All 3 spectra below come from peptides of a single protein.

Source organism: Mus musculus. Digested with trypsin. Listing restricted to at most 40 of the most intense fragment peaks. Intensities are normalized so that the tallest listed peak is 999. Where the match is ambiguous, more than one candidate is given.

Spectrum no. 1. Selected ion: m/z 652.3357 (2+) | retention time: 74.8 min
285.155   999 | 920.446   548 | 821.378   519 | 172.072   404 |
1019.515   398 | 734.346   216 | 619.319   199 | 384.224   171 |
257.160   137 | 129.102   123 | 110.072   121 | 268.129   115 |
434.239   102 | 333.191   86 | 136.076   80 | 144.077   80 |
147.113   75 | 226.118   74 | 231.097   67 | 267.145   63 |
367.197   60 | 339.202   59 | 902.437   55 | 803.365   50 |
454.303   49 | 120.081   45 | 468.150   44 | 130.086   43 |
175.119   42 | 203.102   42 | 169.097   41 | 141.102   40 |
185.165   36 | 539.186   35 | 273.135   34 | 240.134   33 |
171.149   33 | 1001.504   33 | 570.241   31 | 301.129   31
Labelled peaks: {"y(1)": 147.113, "y(2)": 333.191, "y(3)": 434.239, "y(5)": 619.319, "y(6)": 734.346, "y(7)": 821.378, "y(8)": 920.446, "y(9)": 1019.515, "b(2)": 172.072, "b(3)": 285.155, "b(4)": 384.224, "y(1)-H2O": 129.102, "y(1)-NH3": 130.086, "y(7)-H2O": 803.365, "y(8)-H2O": 902.437, "y(9)-H2O": 1001.504, "b(3)-H2O": 267.145, "b(3)-NH3": 268.129, "b(4)-NH3": 367.197, "a(2)": 144.077, "a(3)": 257.160}
Ranking:
1. NGLVVSN[Deamidated]GQTWK - 99%

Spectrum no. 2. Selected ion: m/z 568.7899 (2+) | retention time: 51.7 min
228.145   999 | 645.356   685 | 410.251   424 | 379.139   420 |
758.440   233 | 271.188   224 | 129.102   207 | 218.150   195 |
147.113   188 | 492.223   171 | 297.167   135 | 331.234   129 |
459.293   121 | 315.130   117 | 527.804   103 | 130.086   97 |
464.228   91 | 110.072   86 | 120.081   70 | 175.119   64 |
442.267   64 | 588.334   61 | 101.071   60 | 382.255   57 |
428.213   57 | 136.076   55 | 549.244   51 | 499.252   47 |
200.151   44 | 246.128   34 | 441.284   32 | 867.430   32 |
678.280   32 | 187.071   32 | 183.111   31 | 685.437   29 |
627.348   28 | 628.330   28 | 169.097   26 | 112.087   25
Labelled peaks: {"y(1)": 147.113, "y(2)": 218.150, "y(3)": 331.234, "y(4)": 459.293, "y(5)": 588.334, "y(6)": 645.356, "y(7)": 758.440, "b(2)": 228.145, "b(3)": 379.139, "b(4)": 492.223, "b(5)": 549.244, "y(1)-H2O": 129.102, "y(1)-NH3": 130.086, "y(4)-H2O": 441.284, "y(4)-NH3": 442.267, "y(6)-H2O": 627.348, "y(6)-NH3": 628.330, "a(2)": 200.151, "a(4)": 464.228, "int. GE": 187.071, "int. GEQ": 315.130, "int. LGEQ": 428.213, "immonium Q": 101.071, "immonium R-NH3": 112.087}
Ranking:
1. RAC[Trioxidation]LGEQLAK - 90%

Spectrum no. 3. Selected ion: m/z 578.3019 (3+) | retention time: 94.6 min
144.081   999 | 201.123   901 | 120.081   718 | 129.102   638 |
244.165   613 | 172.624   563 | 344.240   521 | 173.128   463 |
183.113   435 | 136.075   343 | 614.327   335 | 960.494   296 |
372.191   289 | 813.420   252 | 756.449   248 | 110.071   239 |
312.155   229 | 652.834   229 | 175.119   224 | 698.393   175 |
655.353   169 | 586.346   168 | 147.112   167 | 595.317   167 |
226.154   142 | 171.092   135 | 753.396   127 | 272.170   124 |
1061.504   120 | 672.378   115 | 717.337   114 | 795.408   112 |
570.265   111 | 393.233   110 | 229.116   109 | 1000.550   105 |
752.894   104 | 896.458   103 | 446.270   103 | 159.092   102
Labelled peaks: {"y(1)": 147.112, "y(2)": 244.165, "y(6)": 698.393, "y(7)": 813.420, "y(8)": 960.494, "y(10)^2": 595.317, "y(11)^2": 652.834, "y(13)^2": 752.894, "b(2)": 229.116, "y(1)-H2O": 129.102, "y(2)-H2O": 226.154, "b(3)-H2O": 312.155, "a(2)": 201.123, "immonium H": 110.071, "immonium F": 120.081, "y(13)^2 M+1": 753.396}
Ranking:
1. EVTVDTKFN[Deamidated]GFHLPK - 99%

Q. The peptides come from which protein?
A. Cytochrome P450 2J5 (Cyp2j5, O54749).

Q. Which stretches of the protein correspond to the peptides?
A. NGLVVSNGQTWK (124-135), EVTVDTKFNGFHLPK (382-396), RACLGEQLAK (445-454).

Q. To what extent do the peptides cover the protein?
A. 37 out of 501 residues (7%).